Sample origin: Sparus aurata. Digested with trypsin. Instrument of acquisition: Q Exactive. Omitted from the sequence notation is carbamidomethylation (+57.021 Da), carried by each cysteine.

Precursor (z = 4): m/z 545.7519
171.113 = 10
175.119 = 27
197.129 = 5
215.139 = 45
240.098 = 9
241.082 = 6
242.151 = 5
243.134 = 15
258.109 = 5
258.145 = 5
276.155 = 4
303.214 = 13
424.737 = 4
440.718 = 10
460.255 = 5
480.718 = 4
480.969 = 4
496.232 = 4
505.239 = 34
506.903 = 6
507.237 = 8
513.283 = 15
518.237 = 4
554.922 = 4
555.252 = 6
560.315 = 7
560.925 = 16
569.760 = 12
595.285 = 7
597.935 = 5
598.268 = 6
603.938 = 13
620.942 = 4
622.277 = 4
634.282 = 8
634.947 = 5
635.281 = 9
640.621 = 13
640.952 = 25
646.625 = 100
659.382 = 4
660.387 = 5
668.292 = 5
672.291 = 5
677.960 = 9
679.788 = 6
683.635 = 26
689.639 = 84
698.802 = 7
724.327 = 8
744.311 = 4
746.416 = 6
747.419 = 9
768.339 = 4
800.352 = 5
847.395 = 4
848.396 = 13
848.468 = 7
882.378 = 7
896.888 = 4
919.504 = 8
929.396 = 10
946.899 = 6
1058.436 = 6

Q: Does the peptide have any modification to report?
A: No.

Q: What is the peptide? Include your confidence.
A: LEQEQREEEEREYQER [firm, 99%]

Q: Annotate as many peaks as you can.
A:
175.119 y1
595.285 y4
724.327 y5
440.718 y6^2
505.239 y7^2
569.760 y8^2
634.282 y9^2
698.802 y10^2
518.237 y11^3
560.925 y12^3
603.938 y13^3
646.625 y14^3
689.639 y15^3
243.134 b2
496.232 y7-H2O^2
768.339 y11-NH3^2
896.888 y13-NH3^2
215.139 a2
240.098 int EQ-H2O
258.109 int EQ

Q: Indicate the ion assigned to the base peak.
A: The m/z 646.625 peak is y14^3, meaning the last 14 residues (QEQREEEEREYQER), charge 3+.

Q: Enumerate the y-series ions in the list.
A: y1, y4, y5, y6, y7, y8, y9, y10, y11, y12, y13, y14 and y15.